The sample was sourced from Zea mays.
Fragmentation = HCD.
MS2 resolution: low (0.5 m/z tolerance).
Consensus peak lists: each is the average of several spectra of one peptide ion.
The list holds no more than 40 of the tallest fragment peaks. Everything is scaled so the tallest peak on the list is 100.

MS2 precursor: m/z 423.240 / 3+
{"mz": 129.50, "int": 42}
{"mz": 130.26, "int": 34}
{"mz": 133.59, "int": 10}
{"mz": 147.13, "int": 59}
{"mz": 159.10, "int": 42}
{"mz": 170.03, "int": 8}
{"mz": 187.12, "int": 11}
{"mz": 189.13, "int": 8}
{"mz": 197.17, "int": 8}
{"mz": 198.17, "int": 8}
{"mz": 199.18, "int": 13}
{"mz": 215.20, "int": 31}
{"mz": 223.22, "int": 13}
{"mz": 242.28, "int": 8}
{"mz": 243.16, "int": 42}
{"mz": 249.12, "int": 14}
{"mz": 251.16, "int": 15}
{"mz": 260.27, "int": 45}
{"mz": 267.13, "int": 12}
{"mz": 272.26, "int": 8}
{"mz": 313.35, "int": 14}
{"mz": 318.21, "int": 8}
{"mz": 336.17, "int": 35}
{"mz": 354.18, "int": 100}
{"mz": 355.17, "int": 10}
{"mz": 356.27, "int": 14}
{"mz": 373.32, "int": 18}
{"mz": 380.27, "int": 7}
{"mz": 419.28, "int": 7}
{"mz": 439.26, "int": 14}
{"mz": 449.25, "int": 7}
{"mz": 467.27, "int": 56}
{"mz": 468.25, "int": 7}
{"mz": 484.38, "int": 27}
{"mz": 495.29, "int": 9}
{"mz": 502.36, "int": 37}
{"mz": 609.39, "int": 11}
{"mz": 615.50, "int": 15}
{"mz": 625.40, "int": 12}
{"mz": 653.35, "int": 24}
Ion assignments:
mz,ion
147.13,y1
159.10,imm W
189.13,a2
199.18,b2-H2O
242.28,y2-H2O
243.16,y2-NH3
260.27,y2
318.21,b5-H2O 2+
336.17,b3-H2O
354.18,b3
355.17,b3 M+1
356.27,y3-NH3
373.32,y3
439.26,a4 or b7-H2O 2+
449.25,b4-H2O
467.27,b4
468.25,b4 M+1
484.38,y4-H2O
502.36,y4
615.50,y5
653.35,b5
Candidates:
1. SEHIWIELLK (secure, 99%)
Modifications: none
Monoisotopic mass: 1266.6972 Da
Bonds covered: 7 of 9
From protein: Photosystem I assembly protein Ycf4 (ycf4, P46642)
Residues: 5-14
Order not fixed by the main ion series: S1-H3